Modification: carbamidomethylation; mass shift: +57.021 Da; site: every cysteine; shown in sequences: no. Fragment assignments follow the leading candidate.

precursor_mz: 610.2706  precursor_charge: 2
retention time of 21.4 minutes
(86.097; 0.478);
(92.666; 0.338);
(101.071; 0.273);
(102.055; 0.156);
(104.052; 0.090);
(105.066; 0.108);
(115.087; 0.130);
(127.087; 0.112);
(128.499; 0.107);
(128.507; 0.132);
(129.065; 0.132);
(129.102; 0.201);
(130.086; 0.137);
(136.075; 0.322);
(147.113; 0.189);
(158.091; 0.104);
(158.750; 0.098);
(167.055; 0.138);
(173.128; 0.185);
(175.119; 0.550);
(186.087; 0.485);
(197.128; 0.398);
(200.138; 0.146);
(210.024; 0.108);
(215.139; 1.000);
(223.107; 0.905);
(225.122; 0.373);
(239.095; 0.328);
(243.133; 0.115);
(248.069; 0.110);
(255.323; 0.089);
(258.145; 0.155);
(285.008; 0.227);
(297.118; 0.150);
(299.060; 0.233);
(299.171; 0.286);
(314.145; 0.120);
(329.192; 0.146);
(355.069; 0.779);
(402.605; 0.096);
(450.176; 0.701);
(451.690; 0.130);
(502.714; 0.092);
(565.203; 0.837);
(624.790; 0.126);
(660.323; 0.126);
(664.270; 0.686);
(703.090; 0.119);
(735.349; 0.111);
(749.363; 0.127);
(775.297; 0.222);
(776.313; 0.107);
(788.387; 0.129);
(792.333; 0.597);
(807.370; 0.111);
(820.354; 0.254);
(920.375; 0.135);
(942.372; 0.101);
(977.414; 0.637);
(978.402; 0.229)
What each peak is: [(175.119, "y1 +R"), (450.176, "y3 +CD"), (565.203, "y4 +D"), (664.270, "y5 +V"), (792.333, "y6 +Q"), (920.375, "y7 +Q"), (977.414, "y8 +G"), (243.133, "b2 +EL"), (158.091, "y1-NH3"), (775.297, "y6-NH3"), (451.690, "y7-H2O(2+)"), (225.122, "b2-H2O"), (102.055, "a1"), (215.139, "a2"), (186.087, "GQ internal"), (299.171, "LGQ internal"), (314.145, "GQQ internal"), (86.097, "imm. L/I"), (101.071, "imm. Q")]
Potential peptides: {"ELGQQVDCDR": 0.99}
Calculated monoisotopic mass: 1218.5299 Da | Neutral mass: 1218.527 Da | Peptide ends: one end was not made by the enzyme

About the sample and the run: The sample derives from Homo sapiens. Conditions of this sample: material: saliva. The sample was digested using trypsin. Acquired on Q Exactive with HCD.